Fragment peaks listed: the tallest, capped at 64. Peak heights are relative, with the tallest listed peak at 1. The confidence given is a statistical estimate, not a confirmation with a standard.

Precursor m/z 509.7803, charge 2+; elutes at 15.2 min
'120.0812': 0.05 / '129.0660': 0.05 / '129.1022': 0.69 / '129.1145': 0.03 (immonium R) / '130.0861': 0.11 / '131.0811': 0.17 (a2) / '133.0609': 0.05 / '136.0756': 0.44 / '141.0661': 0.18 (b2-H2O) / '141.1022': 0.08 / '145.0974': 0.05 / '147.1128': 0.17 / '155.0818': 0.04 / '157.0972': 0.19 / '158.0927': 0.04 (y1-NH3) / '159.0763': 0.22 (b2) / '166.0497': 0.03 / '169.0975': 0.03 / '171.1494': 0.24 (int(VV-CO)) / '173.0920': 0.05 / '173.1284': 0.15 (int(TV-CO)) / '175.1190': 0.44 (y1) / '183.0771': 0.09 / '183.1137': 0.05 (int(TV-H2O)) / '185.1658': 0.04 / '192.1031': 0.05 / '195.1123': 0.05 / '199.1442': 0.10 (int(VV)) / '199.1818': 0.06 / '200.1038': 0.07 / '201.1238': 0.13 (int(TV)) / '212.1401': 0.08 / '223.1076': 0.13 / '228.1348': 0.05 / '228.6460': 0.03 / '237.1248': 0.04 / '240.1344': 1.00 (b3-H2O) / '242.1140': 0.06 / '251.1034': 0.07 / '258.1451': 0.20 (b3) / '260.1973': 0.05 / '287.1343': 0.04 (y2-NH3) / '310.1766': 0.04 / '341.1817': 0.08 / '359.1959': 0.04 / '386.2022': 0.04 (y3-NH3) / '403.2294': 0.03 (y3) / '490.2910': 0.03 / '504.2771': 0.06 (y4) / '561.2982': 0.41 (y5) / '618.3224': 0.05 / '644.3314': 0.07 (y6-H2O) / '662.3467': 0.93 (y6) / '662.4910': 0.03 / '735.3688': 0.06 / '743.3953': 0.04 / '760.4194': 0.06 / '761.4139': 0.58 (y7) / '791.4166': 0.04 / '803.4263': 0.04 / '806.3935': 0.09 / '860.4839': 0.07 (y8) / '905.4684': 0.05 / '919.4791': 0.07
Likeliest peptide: GTVVTGTVER (confidence 99%)
Elemental formula: C42H75N13O16 | Share of listed intensity explained: 59% | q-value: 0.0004 | Protein: Elongation factor Tu, mitochondrial (TUFM, P84172) | Taxon: Gallus gallus | Order not fixed by the main ion series: G1-T2, V8-E9

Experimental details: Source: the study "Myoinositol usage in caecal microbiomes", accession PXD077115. Species: Gallus gallus. The sample: material: enrichment culture cell pellet from caecal digesta; treatment: 13C-labelled myo-inositol, 1 mM; dose: 1 mM; time: 8 hour incubation; medium: anaerobic minimal medium, 39 °C. The proteins underwent trypsin digestion. The mass spectrometer used was Q Exactive HF, with HCD as the fragmentation method.